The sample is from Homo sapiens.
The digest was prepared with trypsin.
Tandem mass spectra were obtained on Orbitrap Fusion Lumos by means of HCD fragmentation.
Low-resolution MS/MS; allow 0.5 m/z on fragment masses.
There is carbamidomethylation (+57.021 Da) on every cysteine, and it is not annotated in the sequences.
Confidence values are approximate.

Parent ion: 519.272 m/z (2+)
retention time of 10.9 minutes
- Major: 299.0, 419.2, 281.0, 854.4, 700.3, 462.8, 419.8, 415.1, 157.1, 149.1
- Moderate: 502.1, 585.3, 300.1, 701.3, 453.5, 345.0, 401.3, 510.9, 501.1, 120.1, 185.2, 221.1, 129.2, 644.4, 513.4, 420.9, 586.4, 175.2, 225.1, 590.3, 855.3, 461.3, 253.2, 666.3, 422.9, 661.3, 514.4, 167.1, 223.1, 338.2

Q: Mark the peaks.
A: y1 at 175.2 | y3 at 401.3 | y5 at 585.3 | y6 at 700.3 | y7 2+ at 419.2 | y8 2+ at 462.8 | b3 at 338.2 | y1-H2O at 157.1 | y6 13C at 701.3

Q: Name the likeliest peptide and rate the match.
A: LSHDALPER (prob. 0.99)

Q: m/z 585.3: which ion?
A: You are looking at y5 at m/z 585.3, which corresponds to the last 5 residues (ALPER), charge 1+.